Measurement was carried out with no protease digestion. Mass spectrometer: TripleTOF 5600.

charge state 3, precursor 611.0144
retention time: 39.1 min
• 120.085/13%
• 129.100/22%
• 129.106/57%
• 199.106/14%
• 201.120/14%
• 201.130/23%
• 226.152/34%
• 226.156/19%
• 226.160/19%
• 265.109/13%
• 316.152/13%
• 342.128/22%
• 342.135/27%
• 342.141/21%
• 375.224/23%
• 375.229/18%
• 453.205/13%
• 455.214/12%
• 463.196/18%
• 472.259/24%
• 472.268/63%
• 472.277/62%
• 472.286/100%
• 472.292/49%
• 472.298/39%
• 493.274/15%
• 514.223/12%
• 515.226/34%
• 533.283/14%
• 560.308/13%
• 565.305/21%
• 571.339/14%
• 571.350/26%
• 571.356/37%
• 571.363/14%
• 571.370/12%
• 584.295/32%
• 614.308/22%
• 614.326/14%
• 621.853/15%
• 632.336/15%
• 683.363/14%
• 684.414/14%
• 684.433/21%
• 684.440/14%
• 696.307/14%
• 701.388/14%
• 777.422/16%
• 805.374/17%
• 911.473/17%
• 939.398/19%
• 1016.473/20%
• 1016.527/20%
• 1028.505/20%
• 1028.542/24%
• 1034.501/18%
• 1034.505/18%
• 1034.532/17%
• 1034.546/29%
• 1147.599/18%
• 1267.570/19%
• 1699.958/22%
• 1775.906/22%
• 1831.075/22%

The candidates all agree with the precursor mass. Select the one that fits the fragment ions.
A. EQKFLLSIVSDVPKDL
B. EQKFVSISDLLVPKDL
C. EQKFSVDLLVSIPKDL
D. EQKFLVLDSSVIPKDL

Which one? B, EQKFVSISDLLVPKDL.

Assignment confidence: 0.99
Fragment ions:
- 375.224: y3
- 472.277: y4
- 571.350: y5
- 684.433: y6
- 533.283: b4
- 632.336: b5
- 1034.505: b9
- 1147.599: b10
- 1699.958: b15
- 614.326: b5-H2O
- 701.388: b6-H2O
- 1016.527: b9-H2O
- 565.305: b10-H2O(2+)
- 621.853: b11-H2O(2+)
- 316.152: internal ISD